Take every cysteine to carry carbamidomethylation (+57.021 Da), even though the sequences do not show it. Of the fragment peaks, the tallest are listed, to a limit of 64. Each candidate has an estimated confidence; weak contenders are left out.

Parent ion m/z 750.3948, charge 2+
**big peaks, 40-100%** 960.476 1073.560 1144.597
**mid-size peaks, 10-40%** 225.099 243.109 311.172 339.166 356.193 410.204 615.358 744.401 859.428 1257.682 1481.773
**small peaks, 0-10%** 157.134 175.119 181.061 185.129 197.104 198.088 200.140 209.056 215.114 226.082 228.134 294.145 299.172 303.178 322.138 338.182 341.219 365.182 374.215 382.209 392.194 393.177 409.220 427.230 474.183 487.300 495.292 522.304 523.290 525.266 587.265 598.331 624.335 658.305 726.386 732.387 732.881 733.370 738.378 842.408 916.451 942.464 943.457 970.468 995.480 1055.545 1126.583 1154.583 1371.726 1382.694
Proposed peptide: QNLALTDEQLAQR
Reliability: 99%
Modifications: none | Precursor error: +0.7 ppm | Cleavages seen: 12 of 12 | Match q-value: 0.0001 | From protein: Small glutamine-rich tetratricopeptide repeat-containing protein alpha-like (LOC113499301, A0A7E5W4H2) | Taxon: Trichoplusia ni | Neutral mass: 1498.775 Da | Order not fixed by the main ion series: none
Matched peaks: 960.476 [y8], 1073.560 [y9], 1144.597 [y10], 1257.682 [y11], 859.428 [y7], 339.166 [b3-NH3], 744.401 [y6], 243.109 [b2], 410.204 [b4-NH3], 356.193 [b3], 225.099 [b2-H2O], 615.358 [y5], 374.215 [y3], 226.082 [b2-NH3], 1055.545 [y9-H2O], 409.220 [b4-H2O], 338.182 [b3-H2O], 427.230 [b4], 175.119 [y1], 487.300 [y4], 1371.726 [y12], 1126.583 [b10], 303.178 [y2], 726.386 [y6-H2O], 943.457 [y8-NH3], 299.172 [int(NLA)], 942.464 [y8-H2O], 228.134 [int(NL)], 842.408 [y7-NH3], 523.290 [b5-NH3], 624.335 [b6-NH3], 522.304 [b5-H2O], 738.378 [b7-H2O], 598.331 [y5-NH3], 185.129 [int(LA)], 995.480 [b9-H2O], 474.183 [int(TDEQ)], 215.114 [a2], 200.140 [int(NL-CO)], 157.134 [int(LA-CO)]

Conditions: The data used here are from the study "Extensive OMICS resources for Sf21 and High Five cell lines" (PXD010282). The study covers Spodoptera frugiperda and Trichoplusia ni. Experimental condition: strain: High Five; material: cells; extract: tryptic peptides, high pH reversed-phase prefractionated; method: MaxQuant Andromeda peak list, HCD FTMS. The protease here was trypsin. Multiply charged fragments may be listed at their singly charged m/z, since the data were charge-deconvoluted.